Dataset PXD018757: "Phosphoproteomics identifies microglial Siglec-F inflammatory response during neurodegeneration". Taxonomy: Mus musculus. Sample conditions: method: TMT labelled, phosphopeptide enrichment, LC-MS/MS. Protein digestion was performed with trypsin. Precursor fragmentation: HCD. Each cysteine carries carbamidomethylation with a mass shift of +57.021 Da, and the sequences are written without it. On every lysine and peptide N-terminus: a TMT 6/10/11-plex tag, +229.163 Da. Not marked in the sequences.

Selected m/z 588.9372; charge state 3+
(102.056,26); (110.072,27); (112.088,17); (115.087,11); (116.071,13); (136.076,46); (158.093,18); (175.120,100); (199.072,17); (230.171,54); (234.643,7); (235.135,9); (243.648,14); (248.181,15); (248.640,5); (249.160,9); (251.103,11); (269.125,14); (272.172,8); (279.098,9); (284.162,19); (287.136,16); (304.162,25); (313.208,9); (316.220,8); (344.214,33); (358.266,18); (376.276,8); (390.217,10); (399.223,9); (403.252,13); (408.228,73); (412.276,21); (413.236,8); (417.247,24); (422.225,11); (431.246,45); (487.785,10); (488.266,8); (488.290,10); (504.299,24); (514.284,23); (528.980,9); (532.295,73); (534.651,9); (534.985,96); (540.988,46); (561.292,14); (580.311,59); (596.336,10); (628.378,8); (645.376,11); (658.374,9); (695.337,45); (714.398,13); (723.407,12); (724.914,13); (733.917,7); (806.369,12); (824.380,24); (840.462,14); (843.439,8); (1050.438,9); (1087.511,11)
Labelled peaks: y1 +R (175.120), y2 +E (304.162), y3 +I (417.247), y4 +Y (580.311), y5 +D (695.337), y6 +E (824.380), b1 +N (344.214), b2 +S (431.246), b3 +T (532.295), b4 +L (645.376), y1-NH3 (158.093), y2-NH3 (287.136), y6-H2O (806.369), b2-H2O (413.236), b3-H2O (514.284), b5-H3PO4 (714.398), b6-H3PO4 (843.439), b8-H3PO4 (1087.511), a1 (316.220), a2 (403.252), a3 (504.299), DY-CO internal (251.103), DY internal (279.098), immonium E (102.056), immonium R-NH3 (112.088), immonium Y (136.076), tag ion (230.171)
Top hit: NSTLS(+79.97)EEDYIER [99%]
PTMs: phosphorylation on S5
Formula: C68[13C]4H115N17[15N]O31P
Intensity explained: 55%
Bond coverage: 10 of 11
Protein match: BCL2/adenovirus E1B 19 kDa protein-interacting protein 3 (Bnip3, O55003)
Position in protein: 84-95
Species: Mus musculus
Stretches of unproven order: S5-E6